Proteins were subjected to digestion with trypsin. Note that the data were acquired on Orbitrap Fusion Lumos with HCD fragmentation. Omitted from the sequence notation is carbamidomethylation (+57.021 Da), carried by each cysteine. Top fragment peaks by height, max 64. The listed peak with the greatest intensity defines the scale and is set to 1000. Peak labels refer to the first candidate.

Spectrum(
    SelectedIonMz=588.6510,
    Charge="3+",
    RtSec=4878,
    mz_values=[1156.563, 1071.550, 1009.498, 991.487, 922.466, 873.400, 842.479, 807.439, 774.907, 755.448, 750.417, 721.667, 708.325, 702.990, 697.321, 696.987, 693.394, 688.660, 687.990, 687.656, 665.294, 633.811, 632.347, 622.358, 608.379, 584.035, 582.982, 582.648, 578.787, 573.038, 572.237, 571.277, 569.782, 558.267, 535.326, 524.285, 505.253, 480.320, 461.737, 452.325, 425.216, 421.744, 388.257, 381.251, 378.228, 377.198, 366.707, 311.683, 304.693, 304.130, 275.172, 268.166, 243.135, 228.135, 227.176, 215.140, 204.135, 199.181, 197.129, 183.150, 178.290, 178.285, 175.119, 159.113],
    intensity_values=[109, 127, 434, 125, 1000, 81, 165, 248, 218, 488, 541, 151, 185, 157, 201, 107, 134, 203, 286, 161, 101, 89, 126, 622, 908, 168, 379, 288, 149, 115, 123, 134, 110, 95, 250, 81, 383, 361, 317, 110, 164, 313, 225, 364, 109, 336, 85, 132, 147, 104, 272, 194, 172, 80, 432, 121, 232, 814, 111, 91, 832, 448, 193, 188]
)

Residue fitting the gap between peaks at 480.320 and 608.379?
The gap equals 128.059 and corresponds to glutamine (Q), which has a residue mass of 128.059.

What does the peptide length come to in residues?
The peptide is 18 residues long.

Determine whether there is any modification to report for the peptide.
Yes, report deamidation on N9.

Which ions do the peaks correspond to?
| m/z | ion |
|---|---|
| 197.13 | int. PV |
| 204.14 | y(2) |
| 228.14 | int. VQ |
| 268.17 | b(3) |
| 275.17 | y(3) |
| 311.68 | y(6)^2+ |
| 366.71 | y(8)-H2O^2+ |
| 381.25 | b(4) |
| 388.26 | y(4) |
| 452.33 | a(5) |
| 461.74 | y(10)^2+ |
| 480.32 | b(5) |
| 505.25 | y(11)^2+ |
| 535.33 | y(5) |
| 569.78 | y(12)-H2O^2+ |
| 578.79 | y(12)^2+ |
| 582.65 | p-H2O^3+ |
| 582.98 | p-H2O^3+ iso1 |
| 608.38 | b(6) |
| 622.36 | y(6) |
| 633.81 | y(13)-H2O^2+ |
| 693.39 | y(7) |
| 750.42 | y(8) |
| 755.45 | b(7) |
| 807.44 | y(9) |
| 842.48 | b(8) |
| 922.47 | y(10) |
| 991.49 | y(11)-H2O |
| 1009.50 | y(11) |
| 1071.55 | b(11) |
| 1156.56 | y(12) |

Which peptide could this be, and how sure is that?
APVIVQFSN[Deamidated]GGASFIAGK (confident)

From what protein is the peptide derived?
Fructose-bisphosphate aldolase class 2 (fbaA, P0AB72), residues 55 to 72.

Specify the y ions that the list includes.
y2, y3, y4, y5, y6, y7, y8, y9, y10, y11 and y12.

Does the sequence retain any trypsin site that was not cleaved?
No missed cleavages.